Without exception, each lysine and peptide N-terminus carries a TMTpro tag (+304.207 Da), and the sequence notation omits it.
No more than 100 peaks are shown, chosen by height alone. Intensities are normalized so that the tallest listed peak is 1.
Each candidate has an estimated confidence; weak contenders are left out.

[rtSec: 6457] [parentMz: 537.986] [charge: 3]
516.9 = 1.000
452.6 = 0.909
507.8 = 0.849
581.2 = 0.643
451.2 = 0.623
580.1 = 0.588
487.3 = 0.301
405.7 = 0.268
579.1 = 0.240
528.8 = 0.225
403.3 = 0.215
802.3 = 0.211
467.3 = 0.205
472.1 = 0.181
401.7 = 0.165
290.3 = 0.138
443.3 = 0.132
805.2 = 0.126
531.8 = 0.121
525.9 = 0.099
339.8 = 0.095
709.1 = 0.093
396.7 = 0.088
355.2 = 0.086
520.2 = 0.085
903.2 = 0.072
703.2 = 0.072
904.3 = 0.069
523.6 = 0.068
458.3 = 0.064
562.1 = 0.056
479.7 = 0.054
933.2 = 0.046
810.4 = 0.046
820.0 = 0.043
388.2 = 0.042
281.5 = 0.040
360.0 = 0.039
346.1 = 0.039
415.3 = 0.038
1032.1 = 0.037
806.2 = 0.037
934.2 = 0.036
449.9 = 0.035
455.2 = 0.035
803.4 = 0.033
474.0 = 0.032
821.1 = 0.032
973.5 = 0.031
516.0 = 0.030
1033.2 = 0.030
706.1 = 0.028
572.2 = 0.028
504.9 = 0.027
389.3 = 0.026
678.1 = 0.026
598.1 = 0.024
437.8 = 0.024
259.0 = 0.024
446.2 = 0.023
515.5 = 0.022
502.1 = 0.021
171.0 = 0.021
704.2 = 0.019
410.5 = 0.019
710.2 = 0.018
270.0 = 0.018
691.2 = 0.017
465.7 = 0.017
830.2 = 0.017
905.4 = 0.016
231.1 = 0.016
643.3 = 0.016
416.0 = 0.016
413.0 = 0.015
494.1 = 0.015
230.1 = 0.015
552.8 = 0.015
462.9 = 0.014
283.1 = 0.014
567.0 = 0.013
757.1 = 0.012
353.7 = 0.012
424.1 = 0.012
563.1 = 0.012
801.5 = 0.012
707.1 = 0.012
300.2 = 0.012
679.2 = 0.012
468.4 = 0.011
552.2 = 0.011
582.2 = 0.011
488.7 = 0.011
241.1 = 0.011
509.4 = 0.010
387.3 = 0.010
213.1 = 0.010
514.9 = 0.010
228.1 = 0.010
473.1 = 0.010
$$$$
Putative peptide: VLGEVTEEK
Assignment confidence: 0.99
Chemical formula: C59[13C]14H124N12[15N]4O23; Backbone bonds with an ion: 6 of 8; Observed mass: 1610.936 Da; Residues the ladder does not order: V1-G3
Labelled peaks: y1 at 451.2; y2 at 580.1; y3 at 709.1; y3++ at 355.2; y4 at 810.4; y4++ at 405.7; y5++ at 455.2; y6++ at 520.2; b4 at 703.2; b5 at 802.3; b5++ at 401.7; b6 at 903.2; b6++ at 452.6; b7++ at 516.9; b8++ at 581.2; y2-H2O at 562.1; y4-H2O++ at 396.7; b6-H2O++ at 443.3; b7-H2O++ at 507.8; precursor-H2O+++ at 531.8; y2-H2O M+1 at 563.1; b4 M+1 at 704.2; y3 M+1 at 710.2; b5 M+1 at 803.4

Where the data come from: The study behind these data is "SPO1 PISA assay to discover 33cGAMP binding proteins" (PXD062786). Derived from Bacillus phage SPO1. Recorded for this sample: material: phage-infected cell lysate; extract: soluble protein after heat treatment (PISA); multiplexed conditions: buffer control, 3′3′-cGAMP 200 µM, 3′3′-cGG 200 µM; heat gradient 48–58 °C. The proteins were cleaved with trypsin. Run on Orbitrap Eclipse, fragmented with CID. Fragments were measured at unit resolution, so match them within 0.5 m/z.